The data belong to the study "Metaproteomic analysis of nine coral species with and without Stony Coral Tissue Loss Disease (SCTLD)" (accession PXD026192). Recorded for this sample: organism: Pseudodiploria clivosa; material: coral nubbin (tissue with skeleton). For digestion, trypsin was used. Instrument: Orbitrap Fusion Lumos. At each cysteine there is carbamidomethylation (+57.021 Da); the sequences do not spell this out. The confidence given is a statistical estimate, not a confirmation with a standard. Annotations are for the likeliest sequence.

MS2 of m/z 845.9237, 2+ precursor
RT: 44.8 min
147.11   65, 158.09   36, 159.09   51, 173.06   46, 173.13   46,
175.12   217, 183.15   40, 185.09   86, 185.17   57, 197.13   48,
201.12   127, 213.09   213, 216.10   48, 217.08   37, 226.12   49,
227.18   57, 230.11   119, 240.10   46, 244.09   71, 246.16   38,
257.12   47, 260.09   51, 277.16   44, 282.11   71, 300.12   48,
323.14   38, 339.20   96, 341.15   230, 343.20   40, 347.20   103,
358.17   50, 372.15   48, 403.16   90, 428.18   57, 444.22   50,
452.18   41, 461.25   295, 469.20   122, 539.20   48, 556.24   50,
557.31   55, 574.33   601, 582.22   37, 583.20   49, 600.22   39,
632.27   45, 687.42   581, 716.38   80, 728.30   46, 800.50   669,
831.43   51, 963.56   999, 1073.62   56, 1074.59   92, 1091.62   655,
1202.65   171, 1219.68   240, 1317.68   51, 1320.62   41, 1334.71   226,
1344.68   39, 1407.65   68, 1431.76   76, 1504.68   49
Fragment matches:
y1: 175.12
y2: 246.16
y3: 347.20
y4: 461.25
y5: 574.33
y6: 687.42
y7: 800.50
y8: 963.56
y9: 1091.62
y10: 1219.68
y11: 1334.71
y12: 1431.76
y12(2+): 716.38
b2: 173.06
b3: 260.09
b6: 600.22
y1-NH3: 158.09
y4-NH3: 444.22
y9-H2O: 1073.62
y9-NH3: 1074.59
y10-NH3: 1202.65
y11-NH3: 1317.68
b6-H2O: 582.22
b6-NH3: 583.20
internal SP: 185.09
internal PD: 213.09
internal NT: 216.10
internal LI: 227.18
internal DQ: 244.09
internal QQ: 257.12
internal YL: 277.16
internal DSP-H2O: 282.11
internal DSP: 300.12
internal PDQ: 341.15
internal DQQ: 372.15
internal SPDQ: 428.18
internal PDQQ: 469.20
internal PDQQY: 632.27
Possible sequences:
- GDSPDQQYLILNTAR (0.99)
Monoisotopic mass: 1689.8322 Da; Precursor error: +0.4 ppm; Backbone bonds with an ion: 13 of 14; Order taken from the database: G1-D2